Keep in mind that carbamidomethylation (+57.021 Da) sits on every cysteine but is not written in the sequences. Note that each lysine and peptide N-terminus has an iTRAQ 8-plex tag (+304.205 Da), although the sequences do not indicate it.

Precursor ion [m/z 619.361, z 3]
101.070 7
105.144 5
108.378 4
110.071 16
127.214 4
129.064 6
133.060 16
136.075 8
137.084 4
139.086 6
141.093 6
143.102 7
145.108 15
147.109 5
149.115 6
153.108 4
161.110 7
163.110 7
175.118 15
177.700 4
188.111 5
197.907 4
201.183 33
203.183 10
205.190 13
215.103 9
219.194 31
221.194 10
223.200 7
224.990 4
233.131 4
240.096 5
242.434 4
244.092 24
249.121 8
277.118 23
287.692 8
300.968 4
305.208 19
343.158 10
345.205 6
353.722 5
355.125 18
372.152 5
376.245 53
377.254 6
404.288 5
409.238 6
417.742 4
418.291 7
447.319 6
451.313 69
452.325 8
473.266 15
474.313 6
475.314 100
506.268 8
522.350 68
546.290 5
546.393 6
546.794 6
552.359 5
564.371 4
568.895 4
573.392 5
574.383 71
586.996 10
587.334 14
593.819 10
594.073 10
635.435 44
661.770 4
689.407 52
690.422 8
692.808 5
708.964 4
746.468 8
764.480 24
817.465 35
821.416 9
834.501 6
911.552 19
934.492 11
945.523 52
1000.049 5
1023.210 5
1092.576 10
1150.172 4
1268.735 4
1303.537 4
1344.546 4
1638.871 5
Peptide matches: {"AVVDQQFELAK": 0.99}
Modified residues: only the fixed ones | Calculated mass: 1855.0665 Da | Protein match: fructose-bisphosphate aldolase (fba1, Q5QD42) | Location: 164-174 | Species: Phaeodactylum tricornutum | Measured neutral mass: 1855.061 Da
Annotated peaks: 101.070 [immonium Q], 215.103 [int VD], 244.092 [int DQ], 249.121 [int FE-CO], 277.118 [int FE], 305.208 [cleaved tag], 343.158 [int VDQ], 376.245 [b1], 447.319 [a2], 451.313 [y1], 475.314 [b2], 522.350 [y2], 546.393 [a3], 574.383 [b3], 635.435 [y3], 689.407 [b4], 746.468 [y4-H2O], 764.480 [y4], 817.465 [b5], 911.552 [y5], 945.523 [b6]

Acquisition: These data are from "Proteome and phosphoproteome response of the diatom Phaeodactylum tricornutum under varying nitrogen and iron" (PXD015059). Sample origin: Phaeodactylum tricornutum. Proteolysis was carried out with trypsin. The experiment used LTQ Orbitrap Velos as its mass spectrometer.